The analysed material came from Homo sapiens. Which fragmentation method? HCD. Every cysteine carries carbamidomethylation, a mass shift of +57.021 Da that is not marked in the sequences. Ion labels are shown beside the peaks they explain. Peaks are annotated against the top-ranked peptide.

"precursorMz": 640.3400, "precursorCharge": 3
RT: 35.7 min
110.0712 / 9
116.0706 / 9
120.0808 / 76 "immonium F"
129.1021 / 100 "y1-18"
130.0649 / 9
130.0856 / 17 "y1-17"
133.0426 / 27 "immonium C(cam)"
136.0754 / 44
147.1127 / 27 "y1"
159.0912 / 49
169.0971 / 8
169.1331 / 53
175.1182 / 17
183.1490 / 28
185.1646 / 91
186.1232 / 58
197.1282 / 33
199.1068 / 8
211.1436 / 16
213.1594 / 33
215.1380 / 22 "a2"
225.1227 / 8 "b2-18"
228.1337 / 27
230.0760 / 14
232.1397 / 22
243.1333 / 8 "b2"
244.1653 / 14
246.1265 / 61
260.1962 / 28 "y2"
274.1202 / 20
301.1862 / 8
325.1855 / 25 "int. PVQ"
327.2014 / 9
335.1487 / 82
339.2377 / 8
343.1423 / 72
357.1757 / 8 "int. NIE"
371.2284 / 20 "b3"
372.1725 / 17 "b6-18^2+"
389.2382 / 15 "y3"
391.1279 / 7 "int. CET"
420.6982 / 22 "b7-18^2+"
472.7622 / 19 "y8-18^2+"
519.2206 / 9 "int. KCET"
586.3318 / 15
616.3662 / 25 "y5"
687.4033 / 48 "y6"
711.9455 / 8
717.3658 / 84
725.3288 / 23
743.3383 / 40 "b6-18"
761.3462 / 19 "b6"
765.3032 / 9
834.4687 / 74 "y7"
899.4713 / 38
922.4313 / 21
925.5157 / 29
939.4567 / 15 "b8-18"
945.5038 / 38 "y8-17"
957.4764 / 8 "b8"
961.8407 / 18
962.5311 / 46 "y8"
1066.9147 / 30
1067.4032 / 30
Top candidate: ELKCETPVQFANIELK 0.90
Mods: only the fixed ones
Chemical formula: C85H139N21O27S
Calculated mass: 1917.9870 Da
Share of listed intensity explained: 41%
Cleavages seen: 10 of 15
Species: Homo sapiens
Order not fixed by the main ion series: E1-L2, C4-T6, P7-V8, N12-I13